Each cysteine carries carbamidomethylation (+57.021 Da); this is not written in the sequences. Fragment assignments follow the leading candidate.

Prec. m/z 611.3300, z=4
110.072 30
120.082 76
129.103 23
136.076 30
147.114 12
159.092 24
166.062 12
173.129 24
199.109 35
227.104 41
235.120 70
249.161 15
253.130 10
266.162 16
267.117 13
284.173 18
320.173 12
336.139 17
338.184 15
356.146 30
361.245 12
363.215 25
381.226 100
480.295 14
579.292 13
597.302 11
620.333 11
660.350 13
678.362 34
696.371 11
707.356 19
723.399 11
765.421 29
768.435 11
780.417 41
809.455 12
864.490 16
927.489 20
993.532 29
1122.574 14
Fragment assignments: y1 +K 147.114 | y2 +H 284.173 | y3 +P 381.226 | y4 +V 480.295 | y6 +GW 723.399 | y7 +G 780.417 | y8 +F 927.489 | b3 +SLH 338.184 | b6 +TAS 597.302 | b7 +V 696.371 | b8 +I 809.455 | b12^2 620.333 | y1-H2O 129.103 | y2-H2O 266.162 | y3-H2O 363.215 | y18-H2O^2 993.532 | b3-H2O 320.173 | b6-H2O 579.292 | b7-H2O 678.362 | a2 173.129 | internal-PH 235.120 | imm H 110.072 | imm F 120.082 | imm Y 136.076 | imm W 159.092
Candidate peptides:
  SLHTASVIGNKMYIFGGWVPHK	90%
Modifications: none; Elemental formula: C114H172N30O28S; Precursor error: +9.4 ppm; Measured neutral mass: 2441.291 Da; Order taken from the database: S1-H3, T4-S6, G9-M12, Y13-I14, G17-W18

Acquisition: The sample is from Homo sapiens. Protease for the digest: trypsin. Fragmentation: HCD.